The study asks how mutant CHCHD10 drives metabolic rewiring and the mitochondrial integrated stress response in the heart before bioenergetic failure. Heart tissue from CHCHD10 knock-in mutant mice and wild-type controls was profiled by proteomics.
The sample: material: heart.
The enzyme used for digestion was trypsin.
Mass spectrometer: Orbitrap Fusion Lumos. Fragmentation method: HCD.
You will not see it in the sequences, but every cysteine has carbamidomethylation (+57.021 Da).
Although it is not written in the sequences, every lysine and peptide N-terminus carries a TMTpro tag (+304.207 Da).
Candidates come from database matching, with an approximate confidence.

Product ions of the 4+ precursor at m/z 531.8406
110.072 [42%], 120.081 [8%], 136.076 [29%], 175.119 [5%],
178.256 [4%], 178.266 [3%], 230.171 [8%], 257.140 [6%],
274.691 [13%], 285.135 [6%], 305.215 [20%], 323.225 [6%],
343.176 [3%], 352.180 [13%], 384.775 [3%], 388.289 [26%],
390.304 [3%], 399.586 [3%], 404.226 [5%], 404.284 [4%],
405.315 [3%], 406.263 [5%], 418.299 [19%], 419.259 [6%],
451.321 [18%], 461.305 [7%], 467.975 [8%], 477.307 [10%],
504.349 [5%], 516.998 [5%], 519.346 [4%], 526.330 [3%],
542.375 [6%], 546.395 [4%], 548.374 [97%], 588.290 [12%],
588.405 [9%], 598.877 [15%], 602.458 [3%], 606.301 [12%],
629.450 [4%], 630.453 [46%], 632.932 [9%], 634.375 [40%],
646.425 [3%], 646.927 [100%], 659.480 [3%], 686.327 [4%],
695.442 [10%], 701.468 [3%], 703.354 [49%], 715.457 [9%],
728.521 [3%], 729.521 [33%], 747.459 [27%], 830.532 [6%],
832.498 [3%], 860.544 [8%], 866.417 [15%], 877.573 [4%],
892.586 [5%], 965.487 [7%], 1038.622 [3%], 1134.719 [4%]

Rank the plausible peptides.
TLDILKHFPK
ID confidence: almost certain, 99%

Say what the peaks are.
  646.927 b6(2+)
  548.374 y2
  110.072 imm. H
  634.375 b3
  747.459 b4
  305.215 intact tag
  451.321 y1
  274.691 y2(2+)
  695.442 y3
  477.307 b7(3+)
  715.457 b7(2+)
  120.081 imm. F
  860.544 b5
  285.135 HF internal
  257.140 HF-CO internal
  406.263 b1
  546.395 LK internal
  519.346 b2
  832.498 y4
  659.480 ILK internal
  526.330 b8(3+)

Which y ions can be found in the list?
y1, y2, y3 and y4.